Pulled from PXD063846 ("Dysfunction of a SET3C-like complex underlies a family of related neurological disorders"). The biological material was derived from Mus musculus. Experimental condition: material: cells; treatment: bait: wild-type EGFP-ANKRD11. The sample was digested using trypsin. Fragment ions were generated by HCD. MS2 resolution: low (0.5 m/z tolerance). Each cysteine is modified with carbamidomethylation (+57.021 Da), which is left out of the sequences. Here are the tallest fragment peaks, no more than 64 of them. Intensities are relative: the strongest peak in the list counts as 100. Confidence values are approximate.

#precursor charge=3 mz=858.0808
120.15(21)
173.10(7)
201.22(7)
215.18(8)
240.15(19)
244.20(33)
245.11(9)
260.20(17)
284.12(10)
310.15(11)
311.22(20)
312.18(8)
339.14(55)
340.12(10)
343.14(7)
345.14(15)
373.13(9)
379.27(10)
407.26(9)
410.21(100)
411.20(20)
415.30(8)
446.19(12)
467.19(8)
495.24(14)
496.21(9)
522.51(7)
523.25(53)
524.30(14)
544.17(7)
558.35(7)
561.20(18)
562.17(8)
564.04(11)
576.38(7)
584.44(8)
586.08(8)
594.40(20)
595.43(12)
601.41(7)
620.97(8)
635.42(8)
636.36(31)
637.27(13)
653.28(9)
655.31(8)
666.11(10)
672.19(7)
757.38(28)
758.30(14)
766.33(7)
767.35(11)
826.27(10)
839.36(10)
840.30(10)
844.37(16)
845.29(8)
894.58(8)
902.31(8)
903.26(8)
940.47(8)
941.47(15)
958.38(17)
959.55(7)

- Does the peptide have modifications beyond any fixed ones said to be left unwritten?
  Yes: cyclisation to pyroglutamate on the N-terminus.

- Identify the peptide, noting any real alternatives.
  [-17.0265]-QQVALLMQMTAEESANSPVDTTPK
Assignment confidence: confident, 99%

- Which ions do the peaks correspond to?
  [(173.10, "y3^2"), (240.15, "b2"), (244.20, "y2"), (311.22, "a3"), (339.14, "b3"), (345.14, "y3"), (379.27, "y7^2"), (410.21, "b4"), (411.20, "b4 13C"), (446.19, "y4"), (495.24, "a5"), (523.25, "b5"), (524.30, "b5 13C"), (544.17, "y5-17"), (561.20, "y5"), (562.17, "y5 13C"), (636.36, "b6"), (637.27, "b6 13C"), (655.31, "b12-18^2"), (757.38, "y7"), (758.30, "y7 13C"), (767.35, "b7"), (839.36, "y16^2"), (844.37, "y8"), (845.29, "y8 13C"), (940.47, "y9-18"), (941.47, "y9-17"), (958.38, "y9"), (959.55, "y9 13C")]

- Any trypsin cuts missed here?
  No site was missed.

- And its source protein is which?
  Ankyrin repeat domain-containing protein 11 (Ankrd11, E9Q4F7), residues 115 to 138.

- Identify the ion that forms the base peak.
  m/z 410.21 represents b4, namely the first 4 residues (QQVA), charge 1+.